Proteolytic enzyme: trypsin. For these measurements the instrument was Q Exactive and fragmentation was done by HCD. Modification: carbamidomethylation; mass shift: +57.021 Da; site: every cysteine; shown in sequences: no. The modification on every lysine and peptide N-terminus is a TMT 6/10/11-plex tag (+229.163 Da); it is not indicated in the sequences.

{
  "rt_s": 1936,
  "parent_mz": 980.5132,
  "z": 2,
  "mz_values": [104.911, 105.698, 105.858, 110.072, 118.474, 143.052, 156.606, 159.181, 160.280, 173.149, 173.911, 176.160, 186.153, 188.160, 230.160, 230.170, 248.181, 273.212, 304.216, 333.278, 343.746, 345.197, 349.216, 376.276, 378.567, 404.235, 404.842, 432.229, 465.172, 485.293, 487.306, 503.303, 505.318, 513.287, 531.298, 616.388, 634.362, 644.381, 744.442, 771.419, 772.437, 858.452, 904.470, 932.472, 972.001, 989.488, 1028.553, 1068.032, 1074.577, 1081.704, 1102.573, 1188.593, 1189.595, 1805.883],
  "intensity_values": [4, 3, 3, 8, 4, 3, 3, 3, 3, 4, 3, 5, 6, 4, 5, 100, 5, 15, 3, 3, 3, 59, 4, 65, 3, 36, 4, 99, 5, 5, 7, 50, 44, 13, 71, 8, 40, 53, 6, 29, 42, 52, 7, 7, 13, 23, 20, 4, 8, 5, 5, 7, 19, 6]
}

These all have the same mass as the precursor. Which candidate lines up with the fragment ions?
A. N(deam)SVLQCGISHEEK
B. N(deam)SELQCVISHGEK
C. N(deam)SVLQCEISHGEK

A - N(deam)SVLQCGISHEEK.

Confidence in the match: confident, 99%
Ions assigned:
m/z 110.072: Imm-H
m/z 230.170: tag ion
m/z 345.197: b1
m/z 376.276: y1
m/z 404.235: a2
m/z 432.229: b2
m/z 487.306: y2-H2O
m/z 503.303: a3
m/z 505.318: y2
m/z 513.287: b3-H2O
m/z 531.298: b3
m/z 616.388: a4
m/z 634.362: y3
m/z 644.381: b4
m/z 744.442: a5
m/z 771.419: y4
m/z 772.437: b5
m/z 858.452: y5
m/z 904.470: a6
m/z 932.472: b6
m/z 972.001: precursor-NH3^2+
m/z 989.488: b7
m/z 1028.553: y7
m/z 1074.577: a8
m/z 1102.573: b8
m/z 1188.593: y8
m/z 1189.595: b9